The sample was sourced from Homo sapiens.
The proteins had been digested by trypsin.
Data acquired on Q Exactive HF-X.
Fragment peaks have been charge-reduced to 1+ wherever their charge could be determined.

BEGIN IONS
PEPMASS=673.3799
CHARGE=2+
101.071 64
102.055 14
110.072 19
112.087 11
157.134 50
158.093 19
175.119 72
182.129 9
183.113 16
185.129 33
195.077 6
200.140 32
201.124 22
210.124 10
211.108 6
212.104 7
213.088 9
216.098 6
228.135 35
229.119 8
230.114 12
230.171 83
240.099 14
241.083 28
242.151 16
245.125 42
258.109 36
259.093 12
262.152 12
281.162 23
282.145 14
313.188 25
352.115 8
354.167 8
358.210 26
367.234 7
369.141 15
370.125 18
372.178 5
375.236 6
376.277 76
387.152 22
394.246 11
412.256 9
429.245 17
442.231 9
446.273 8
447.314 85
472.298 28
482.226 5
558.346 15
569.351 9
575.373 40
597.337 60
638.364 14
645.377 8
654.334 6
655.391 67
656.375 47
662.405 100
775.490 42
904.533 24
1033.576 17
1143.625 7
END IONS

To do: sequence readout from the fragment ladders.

The precursor has m/z 673.3799 and charge 2+, which gives a neutral mass of 1344.745 Da.

The y series goes from the C-terminus, and its starting value is water plus a proton (19.018):
y1 376.277: +357.259 = K(+229.16)
y2 447.314: +71.037 = A
y3 575.373: +128.059 = Q
y4 662.405: +87.032 = S
y5 775.490: +113.085 = L/I
y6 904.533: +129.043 = E
y7 1033.576: +129.043 = E
Between the last y ion and the whole peptide (MH+): 312.18 = an unresolved gap

b series read N-terminus first; origin at a proton (1.007):
b2 185.129: +184.122 = perhaps A + L/I (order unknown)
b3 313.188: +128.059 = Q
b4 442.231: +129.043 = E

These steps get as far as <184.122>QEELSQAK[TMT6plex], leaving the gaps open. L is written for L/I.

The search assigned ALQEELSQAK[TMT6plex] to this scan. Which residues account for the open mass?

184.122 = AL (calculated 184.121)
Whole peptide: calculated 1344.745 Da, measured 1344.745.

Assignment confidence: high
Marked peaks: 101.071 -> imm Q, 102.055 -> imm E, 157.134 -> a2, 185.129 -> b2, 230.171 -> tag ion, 313.188 -> b3, 354.167 -> int. EEL-H2O, 369.141 -> int. QEE-H2O, 372.178 -> int. EEL, 376.277 -> y1, 387.152 -> int. QEE, 442.231 -> b4, 447.314 -> y2, 558.346 -> y3-NH3, 575.373 -> y3, 645.377 -> y4-NH3, 662.405 -> y4, 775.490 -> y5, 904.533 -> y6, 1033.576 -> y7, 1143.625 -> y8-H2O